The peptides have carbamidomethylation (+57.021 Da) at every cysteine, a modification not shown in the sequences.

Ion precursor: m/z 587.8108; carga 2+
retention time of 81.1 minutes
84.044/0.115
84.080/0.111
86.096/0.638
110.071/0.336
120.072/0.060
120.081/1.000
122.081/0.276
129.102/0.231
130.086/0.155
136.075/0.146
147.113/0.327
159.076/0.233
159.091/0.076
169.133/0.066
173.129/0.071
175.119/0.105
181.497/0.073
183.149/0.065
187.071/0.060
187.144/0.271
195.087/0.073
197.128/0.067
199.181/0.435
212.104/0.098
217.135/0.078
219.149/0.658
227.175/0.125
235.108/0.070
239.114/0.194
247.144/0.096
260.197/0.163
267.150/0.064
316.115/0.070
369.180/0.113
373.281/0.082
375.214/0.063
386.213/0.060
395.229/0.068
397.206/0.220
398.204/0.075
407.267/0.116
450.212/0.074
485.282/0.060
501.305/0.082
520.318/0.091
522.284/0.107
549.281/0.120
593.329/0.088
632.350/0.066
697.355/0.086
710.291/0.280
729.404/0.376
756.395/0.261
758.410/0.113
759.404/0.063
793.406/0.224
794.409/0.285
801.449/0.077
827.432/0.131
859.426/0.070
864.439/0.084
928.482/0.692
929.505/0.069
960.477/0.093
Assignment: FVTAYADFLK 0.99
Modified residues: none | Molecular formula: C58H83N11O15 | Calculated monoisotopic mass: 1173.6070 Da | Precursor mass error: +0.0 ppm | Cleavages seen: 7 of 9 | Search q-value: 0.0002 | Precursor neutral mass: 1173.607 Da | Order taken from the database: F1-V2, A6-D7
Peak assignments:
147.113	y(1) +K
260.197	y(2) +L
407.267	y(3) +F
593.329	y(5) +AD
756.395	y(6) +Y
827.432	y(7) +A
928.482	y(8) +T
247.144	b(2) +FV
129.102	y(1)-H2O
130.086	y(1)-NH3
219.149	a(2)
159.076	internal AD-CO
187.071	internal AD
235.108	internal AY
84.080	imm. K-NH3
86.096	imm. L/I
120.081	imm. F
136.075	imm. Y

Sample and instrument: Sampled organism(s): Lathyrus oleraceus. Experimental condition: material: chloroplast membrane fraction; extract: sucrose gradient membrane fraction, in-gel tryptic digest. Digestion enzyme: trypsin. The peptides were measured on Orbitrap Eclipse.